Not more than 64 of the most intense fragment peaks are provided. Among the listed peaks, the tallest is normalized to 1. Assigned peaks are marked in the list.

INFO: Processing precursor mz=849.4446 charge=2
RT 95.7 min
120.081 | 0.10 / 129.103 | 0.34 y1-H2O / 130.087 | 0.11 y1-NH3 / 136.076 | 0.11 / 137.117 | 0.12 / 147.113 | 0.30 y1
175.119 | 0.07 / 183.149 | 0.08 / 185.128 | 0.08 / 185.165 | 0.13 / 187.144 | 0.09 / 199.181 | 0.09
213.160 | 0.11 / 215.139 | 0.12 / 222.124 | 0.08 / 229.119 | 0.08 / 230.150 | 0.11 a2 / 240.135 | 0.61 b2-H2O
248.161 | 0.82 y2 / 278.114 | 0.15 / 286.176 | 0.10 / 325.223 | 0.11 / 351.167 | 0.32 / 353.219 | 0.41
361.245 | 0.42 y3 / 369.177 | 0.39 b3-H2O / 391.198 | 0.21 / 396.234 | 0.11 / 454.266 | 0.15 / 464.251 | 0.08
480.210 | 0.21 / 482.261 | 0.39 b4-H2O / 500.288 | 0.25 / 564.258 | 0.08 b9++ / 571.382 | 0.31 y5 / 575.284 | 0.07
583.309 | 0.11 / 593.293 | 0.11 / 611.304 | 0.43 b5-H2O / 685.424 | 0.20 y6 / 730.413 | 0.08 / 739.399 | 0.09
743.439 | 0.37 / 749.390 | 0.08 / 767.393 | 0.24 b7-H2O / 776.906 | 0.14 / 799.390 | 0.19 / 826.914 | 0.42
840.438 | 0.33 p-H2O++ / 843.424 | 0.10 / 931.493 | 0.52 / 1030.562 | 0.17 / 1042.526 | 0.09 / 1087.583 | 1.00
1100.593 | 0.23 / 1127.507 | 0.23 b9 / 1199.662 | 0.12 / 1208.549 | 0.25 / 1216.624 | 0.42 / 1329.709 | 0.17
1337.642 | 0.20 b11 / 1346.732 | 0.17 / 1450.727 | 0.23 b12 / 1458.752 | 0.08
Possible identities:
1) Q[Deamidated]KELEGVC[Nethylmaleimide]NPIITK: probable
Elemental formula: C74H124N18O25S
Error: +2.4 ppm
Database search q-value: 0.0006
Species: Drosophila melanogaster
Precursor neutral mass: 1696.875 Da

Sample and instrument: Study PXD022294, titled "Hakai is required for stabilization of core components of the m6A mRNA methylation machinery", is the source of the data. Biological source: Drosophila melanogaster. Conditions of this sample: strain: S2R+; material: cells; silac mix: Hakai knockdown (heavy) vs lacZ control knockdown (light), forward. Proteolysis: trypsin. Fragmentation by HCD; spectra measured on Q Exactive Plus.